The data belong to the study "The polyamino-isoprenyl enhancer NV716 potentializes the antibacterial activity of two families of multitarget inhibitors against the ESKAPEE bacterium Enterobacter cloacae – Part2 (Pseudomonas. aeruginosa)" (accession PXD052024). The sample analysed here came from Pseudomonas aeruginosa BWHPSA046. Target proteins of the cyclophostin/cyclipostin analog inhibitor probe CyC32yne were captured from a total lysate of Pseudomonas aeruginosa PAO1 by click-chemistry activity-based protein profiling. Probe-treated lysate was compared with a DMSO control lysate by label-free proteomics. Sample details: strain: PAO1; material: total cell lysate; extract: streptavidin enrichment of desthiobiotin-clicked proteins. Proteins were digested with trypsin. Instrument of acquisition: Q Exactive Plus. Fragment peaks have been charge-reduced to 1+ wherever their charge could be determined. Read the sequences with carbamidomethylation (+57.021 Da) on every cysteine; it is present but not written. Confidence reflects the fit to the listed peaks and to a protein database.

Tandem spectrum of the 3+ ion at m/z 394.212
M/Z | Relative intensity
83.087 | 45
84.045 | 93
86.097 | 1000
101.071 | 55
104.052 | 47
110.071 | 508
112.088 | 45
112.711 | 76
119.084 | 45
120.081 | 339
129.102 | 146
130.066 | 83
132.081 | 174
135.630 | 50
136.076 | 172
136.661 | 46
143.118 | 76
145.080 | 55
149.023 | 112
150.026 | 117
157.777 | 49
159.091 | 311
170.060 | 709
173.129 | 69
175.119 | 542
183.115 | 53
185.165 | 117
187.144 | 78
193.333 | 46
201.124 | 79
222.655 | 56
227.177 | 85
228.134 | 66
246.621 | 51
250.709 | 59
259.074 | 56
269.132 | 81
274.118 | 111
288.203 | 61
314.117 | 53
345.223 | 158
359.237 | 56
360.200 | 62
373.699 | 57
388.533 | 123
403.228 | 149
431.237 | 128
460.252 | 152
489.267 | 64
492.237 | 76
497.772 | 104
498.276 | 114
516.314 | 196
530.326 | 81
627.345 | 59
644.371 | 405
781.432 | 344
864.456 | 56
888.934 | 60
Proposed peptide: WGGVHQLIDR
P(correct): 99%
Other possibilities: nothing close
Mods: none
Molecular formula: C53H81N17O14
Monoisotopic mass: 1179.6149 Da
Matched intensity: 51%
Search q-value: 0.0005
Protein's organism: Pseudomonas aeruginosa
Interpreted peaks:
  84.045 Q-NH3 immonium
  86.097 L/I immonium
  101.071 Q immonium
  110.071 H immonium
  112.088 R-NH3 immonium
  159.091 W immonium
  175.119 y1
  227.177 LI internal
  269.132 b5++
  388.533 p-NH3+++
  403.228 y3
  489.267 y9-NH3++
  497.772 y9++
  498.276 y9++ isotope
  516.314 y4
  627.345 y5-NH3
  644.371 y5
  781.432 y6